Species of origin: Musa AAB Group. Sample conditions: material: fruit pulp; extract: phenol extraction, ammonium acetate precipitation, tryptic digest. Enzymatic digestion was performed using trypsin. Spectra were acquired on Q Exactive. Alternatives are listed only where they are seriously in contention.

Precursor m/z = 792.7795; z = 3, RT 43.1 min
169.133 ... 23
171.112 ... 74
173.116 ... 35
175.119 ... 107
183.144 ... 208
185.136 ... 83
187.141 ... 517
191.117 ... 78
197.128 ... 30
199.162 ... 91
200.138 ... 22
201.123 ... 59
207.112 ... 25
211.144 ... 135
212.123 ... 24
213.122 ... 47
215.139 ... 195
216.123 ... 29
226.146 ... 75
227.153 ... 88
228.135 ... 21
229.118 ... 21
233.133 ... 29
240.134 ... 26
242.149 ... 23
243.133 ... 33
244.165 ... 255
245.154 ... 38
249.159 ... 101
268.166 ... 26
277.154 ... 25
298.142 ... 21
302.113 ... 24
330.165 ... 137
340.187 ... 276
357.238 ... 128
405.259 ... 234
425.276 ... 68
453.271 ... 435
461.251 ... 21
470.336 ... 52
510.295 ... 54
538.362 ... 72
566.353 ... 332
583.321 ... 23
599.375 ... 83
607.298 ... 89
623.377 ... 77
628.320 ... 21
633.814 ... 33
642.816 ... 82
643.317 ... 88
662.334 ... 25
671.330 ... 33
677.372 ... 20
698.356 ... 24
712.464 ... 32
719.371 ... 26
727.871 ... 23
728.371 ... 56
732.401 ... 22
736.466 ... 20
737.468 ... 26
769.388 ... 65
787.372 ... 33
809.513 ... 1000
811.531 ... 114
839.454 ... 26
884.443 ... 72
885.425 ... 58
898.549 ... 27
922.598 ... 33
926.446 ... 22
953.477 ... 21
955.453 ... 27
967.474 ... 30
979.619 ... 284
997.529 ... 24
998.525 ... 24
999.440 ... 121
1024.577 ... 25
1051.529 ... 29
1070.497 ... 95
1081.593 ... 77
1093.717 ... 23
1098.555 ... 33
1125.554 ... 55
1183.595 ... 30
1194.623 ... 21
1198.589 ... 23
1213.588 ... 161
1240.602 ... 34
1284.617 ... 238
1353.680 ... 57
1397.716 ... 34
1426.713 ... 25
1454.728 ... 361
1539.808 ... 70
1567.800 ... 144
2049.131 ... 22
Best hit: TLDWDRPTLDALGIPIEILPK - 99%
Elemental formula: C110H178N26O32
Monoisotopic mass: 2375.3100 Da
Precursor error: +2.8 ppm
Explained intensity: 67%
Observed mass: 2375.317 Da
Residues the ladder does not order: T1-L2, W4-R6, P7-L9, P20-K21
Fragment ions: [(171.112, "internal LG"), (187.141, "a2"), (197.128, "b2-H2O"), (201.123, "internal LD-CO"), (211.144, "internal IP"), (215.139, "b2"), (227.153, "y4-NH3 2+"), (229.118, "internal LD"), (242.149, "internal ALG"), (243.133, "internal IE"), (244.165, "y2"), (268.166, "internal GIP"), (302.113, "internal DW"), (330.165, "b3"), (340.187, "internal PIE"), (405.259, "y7 2+"), (453.271, "internal IPIE"), (470.336, "y4"), (566.353, "internal PIEIL"), (599.375, "y5"), (607.298, "b10 2+"), (633.814, "b11-H2O 2+"), (642.816, "b11 2+"), (643.317, "b11 2+ isotope"), (712.464, "y6"), (727.871, "b13 2+"), (787.372, "b6"), (809.513, "y7"), (922.598, "y8"), (967.474, "b8-H2O"), (979.619, "y9"), (1081.593, "y19 2+"), (1098.555, "b9"), (1213.588, "b10"), (1284.617, "b11"), (1397.716, "b12"), (1454.728, "b13"), (1539.808, "a14"), (1567.800, "b14")]